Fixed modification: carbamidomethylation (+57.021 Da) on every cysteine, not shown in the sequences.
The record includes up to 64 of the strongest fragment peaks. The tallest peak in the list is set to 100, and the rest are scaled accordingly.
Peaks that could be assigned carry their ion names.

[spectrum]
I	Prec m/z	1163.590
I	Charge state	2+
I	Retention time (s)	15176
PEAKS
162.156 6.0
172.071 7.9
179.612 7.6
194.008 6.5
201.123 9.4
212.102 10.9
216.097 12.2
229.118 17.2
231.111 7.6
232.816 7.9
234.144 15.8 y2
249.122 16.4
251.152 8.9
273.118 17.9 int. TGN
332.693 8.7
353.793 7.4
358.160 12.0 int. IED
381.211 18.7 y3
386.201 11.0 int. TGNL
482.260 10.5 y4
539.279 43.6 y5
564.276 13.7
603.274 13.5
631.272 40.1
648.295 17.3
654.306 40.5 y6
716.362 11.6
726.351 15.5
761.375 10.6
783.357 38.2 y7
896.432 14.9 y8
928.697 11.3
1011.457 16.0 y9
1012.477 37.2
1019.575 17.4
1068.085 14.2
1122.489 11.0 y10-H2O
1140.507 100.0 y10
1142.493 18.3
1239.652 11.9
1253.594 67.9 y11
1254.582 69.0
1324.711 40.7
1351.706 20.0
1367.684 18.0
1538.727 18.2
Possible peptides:
  RRLDFTGNLIEDIEDGTFSK | 99%
Elemental formula: C101H160N28O35; Bond coverage: 10 of 19; Protein match: Mimecan (OGN, P20774); Residues: 146-165; Protein's organism: Homo sapiens; Measured neutral mass: 2325.165 Da

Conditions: Sample organism: Homo sapiens. Conditions of this sample: material: colon mucosa biopsy (sigmoid); clinical group: ulcerative colitis (non-inflamed tissue); method: nanoLC C18, Q Exactive Plus, positive DDA, label-free. Spectra were acquired by HCD fragmentation.